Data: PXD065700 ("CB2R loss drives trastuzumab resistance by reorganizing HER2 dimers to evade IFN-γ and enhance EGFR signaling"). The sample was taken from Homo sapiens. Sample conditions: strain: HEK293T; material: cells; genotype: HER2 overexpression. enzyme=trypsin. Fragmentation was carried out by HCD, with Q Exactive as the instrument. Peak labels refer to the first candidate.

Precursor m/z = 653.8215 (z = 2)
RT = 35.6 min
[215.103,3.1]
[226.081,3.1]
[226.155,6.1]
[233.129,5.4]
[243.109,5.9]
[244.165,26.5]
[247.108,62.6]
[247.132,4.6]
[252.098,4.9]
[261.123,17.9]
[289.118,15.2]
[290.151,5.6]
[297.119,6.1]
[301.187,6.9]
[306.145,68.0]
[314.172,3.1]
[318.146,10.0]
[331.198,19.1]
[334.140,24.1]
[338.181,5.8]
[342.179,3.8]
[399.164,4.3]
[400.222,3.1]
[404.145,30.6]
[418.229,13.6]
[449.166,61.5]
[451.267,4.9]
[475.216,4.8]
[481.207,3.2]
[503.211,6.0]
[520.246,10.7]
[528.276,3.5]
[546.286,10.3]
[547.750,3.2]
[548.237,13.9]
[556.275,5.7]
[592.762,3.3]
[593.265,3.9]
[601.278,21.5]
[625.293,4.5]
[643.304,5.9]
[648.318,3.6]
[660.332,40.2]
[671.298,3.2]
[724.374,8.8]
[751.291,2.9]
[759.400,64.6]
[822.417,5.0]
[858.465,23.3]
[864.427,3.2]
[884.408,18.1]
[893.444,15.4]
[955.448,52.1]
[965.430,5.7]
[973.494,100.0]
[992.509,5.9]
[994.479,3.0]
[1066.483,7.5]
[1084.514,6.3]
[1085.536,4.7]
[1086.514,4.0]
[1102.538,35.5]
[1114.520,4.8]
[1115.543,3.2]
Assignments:
244.165: y2 +PK
331.198: y3 +S
418.229: y4 +S
546.286: y5 +Q
660.332: y6 +N
759.400: y7 +V
858.465: y8 +V
973.494: y9 +D
1102.538: y10 +E
334.140: b2 +[+57.0215]-FE
449.166: b3 +D
548.237: b4 +V
226.155: y2-18
314.172: y3-17
400.222: y4-18
528.276: y5-18
643.304: y6-17
306.145: a2
215.103: internal DV
243.109: internal NQ
342.179: internal VNQ
ID: [+57.0215]-FEDVVNQSSPK
Estimated confidence: strong, 90%
Modified residues: carbamidomethylation on the N-terminus
Calculated monoisotopic mass: 1305.6201 Da
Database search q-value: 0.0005
Protein match: Nucleolysin TIAR (TIAL1, Q01085)
Taxon: Homo sapiens